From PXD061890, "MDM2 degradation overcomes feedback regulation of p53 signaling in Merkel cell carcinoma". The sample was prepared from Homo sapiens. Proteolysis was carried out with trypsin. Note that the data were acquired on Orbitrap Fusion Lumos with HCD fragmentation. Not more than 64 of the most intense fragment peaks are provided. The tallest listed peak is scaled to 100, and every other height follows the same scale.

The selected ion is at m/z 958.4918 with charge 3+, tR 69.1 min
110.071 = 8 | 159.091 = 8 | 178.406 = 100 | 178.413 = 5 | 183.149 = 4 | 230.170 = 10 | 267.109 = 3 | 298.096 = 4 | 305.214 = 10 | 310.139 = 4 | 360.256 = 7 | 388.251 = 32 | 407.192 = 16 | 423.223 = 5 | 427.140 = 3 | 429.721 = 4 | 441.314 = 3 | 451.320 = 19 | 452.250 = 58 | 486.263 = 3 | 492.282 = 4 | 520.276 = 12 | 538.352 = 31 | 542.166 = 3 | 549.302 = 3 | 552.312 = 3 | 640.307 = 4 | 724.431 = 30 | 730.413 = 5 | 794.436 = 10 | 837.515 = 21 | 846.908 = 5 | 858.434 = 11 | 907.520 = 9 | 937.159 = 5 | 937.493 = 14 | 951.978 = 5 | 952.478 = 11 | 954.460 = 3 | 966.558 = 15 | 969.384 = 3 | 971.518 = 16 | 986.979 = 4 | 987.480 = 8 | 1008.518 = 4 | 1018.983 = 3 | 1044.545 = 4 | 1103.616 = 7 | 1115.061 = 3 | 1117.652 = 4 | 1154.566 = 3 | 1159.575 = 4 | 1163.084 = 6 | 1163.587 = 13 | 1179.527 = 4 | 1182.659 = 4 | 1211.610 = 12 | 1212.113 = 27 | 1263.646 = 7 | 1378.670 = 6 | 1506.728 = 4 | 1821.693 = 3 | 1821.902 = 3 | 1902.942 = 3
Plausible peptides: {"[TMTpro]-M[Oxidation]PPPDLPLWQDC[Carbamidomethyl]HELWSK[TMTpro]": "secure"}
Mods: a TMTpro tag on the N-terminus, oxidation on M1, carbamidomethylation on C12 and a TMTpro tag on K18
Molecular formula: C119[13C]14H199N27[15N]4O35S2
Error: -0.1 ppm
Matched intensity: 67%
Bond coverage: 14 of 17
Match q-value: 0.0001
Species: Homo sapiens
Fragment matches:
- imm(H), 110.07
- imm(W), 159.09
- int. HE, 267.11
- int. C[Carbamidomethyl]H, 298.10
- cleaved tag, 305.21
- int. PPD, 310.14
- int. PPPD, 407.19
- int. PPDL, 423.22
- int. C[Carbamidomethyl]HE, 427.14
- y1, 451.32
- b1, 452.25
- int. PPPDL, 520.28
- y2, 538.35
- int. DC[Carbamidomethyl]HE, 542.17
- b2, 549.30
- y6++, 552.31
- int. PLWQD, 640.31
- y3, 724.43
- b5-CH4SO, 794.44
- y4, 837.52
- y10++, 846.91
- b5, 858.43
- b6-CH4SO, 907.52
- p-CH4SO+++, 937.16
- p-CH4SO+++ isotope, 937.49
- y12++, 951.98
- y12++ isotope, 952.48
- b13++, 954.46
- y5, 966.56
- b6, 971.52
- y13++, 1008.52
- b14++, 1018.98
- y6, 1103.62
- b8-CH4SO, 1117.65
- y16-NH3++, 1154.57
- y16++, 1163.08
- y16++ isotope, 1163.59
- y17++, 1211.61
- y17++ isotope, 1212.11
- y7, 1263.65
- y8, 1378.67
- y9, 1506.73
- y12, 1902.94